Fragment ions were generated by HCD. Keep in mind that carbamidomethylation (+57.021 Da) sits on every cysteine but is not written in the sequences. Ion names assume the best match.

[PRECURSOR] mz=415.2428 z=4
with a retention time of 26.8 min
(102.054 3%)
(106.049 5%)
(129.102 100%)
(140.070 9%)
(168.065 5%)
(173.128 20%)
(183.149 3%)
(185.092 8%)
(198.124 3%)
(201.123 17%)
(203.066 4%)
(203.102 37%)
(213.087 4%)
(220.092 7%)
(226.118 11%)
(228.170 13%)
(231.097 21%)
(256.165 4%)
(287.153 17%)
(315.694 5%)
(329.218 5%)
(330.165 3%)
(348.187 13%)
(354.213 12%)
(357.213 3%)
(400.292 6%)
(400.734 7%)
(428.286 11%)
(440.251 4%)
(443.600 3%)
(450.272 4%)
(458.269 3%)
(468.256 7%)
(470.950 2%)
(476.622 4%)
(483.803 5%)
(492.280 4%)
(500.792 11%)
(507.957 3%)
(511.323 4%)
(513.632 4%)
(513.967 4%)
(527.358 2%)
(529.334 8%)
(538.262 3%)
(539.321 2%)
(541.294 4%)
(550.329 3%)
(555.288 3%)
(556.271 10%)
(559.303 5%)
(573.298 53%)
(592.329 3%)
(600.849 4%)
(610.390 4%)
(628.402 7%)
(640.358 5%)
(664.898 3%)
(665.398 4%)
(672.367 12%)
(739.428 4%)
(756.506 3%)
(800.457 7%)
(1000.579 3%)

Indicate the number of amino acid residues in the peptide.
15 residues long.

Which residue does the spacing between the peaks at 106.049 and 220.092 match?
Delta = 114.043; match: asparagine (N) (residue mass 114.043).

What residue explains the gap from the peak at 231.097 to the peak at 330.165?
The separation is 99.068, consistent with valine (V) at residue mass 99.068.

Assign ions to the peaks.
106.049 y1 +S, 220.092 y2 +N, 348.187 y3 +K, 573.298 y5 +PQ, 287.153 y5^2+, 672.367 y6 +V, 800.457 y7 +K, 400.734 y7^2+, 450.272 y8^2+ +V, 1000.579 y9 +T, 500.792 y9^2+, 550.329 y10^2+ +V, 600.849 y11^2+ +T, 664.898 y12^2+ +K, 443.600 y12^3+, 476.622 y13^3+ +V, 231.097 b2 +TE, 330.165 b3 +V, 559.303 b5 +KT, 203.066 y2-NH3, 555.288 y5-H2O, 556.271 y5-NH3, 492.280 y9-NH3^2+, 213.087 b2-H2O, 440.251 b4-H2O, 541.294 b5-H2O, 203.102 a2, 173.128 int(TV-CO), 198.124 int(PQ-CO), 201.123 int(TV), 226.118 int(PQ), 228.170 int(VK), 329.218 int(VKT), 354.213 int(PQK), 357.213 int(EVK), 428.286 int(VKTV), 468.256 int(PQKN), 102.054 E immonium, 665.398 y12^2+ isotope

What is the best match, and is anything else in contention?
TEVKTVTVKVPQKNS (confidence 0.99)

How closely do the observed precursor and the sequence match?
Expected m/z 415.2425; deviation +0.6 ppm.

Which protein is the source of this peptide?
Aldehyde dehydrogenase, mitochondrial (ALDH2, P05091), residues 503 to 517.